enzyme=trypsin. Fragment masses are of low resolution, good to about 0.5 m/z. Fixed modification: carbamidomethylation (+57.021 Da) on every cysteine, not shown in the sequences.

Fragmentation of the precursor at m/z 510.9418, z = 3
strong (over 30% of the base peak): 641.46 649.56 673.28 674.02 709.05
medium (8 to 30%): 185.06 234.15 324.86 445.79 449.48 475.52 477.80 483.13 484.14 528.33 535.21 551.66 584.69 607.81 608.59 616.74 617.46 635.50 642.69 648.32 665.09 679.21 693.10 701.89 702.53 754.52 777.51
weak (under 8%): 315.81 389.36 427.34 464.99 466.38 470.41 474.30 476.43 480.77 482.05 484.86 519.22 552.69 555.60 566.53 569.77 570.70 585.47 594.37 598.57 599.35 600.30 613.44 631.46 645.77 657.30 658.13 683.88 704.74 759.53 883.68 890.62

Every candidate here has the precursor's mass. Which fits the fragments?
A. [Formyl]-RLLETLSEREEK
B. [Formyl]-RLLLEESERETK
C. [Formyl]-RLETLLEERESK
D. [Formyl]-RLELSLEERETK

C, sequence [Formyl]-RLETLLEERESK. The number of matched b and y ions is 10 for A, 5 for B, 20 for C and 7 for D.

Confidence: 85%
Fragment assignments: 234.15 -> y_2, 519.22 -> y_4, 648.32 -> y_5, 324.86 -> y_5 2+, 777.51 -> y_6, 389.36 -> y_6 2+, 890.62 -> y_7, 445.79 -> y_7 2+, 617.46 -> y_10 2+, 674.02 -> y_11 2+, 185.06 -> b_1, 427.34 -> b_3, 528.33 -> b_4, 641.46 -> b_5, 754.52 -> b_6, 883.68 -> b_7, 584.69 -> b_9 2+, 649.56 -> b_10 2+, 693.10 -> b_11 2+, 665.09 -> y_11-H2O 2+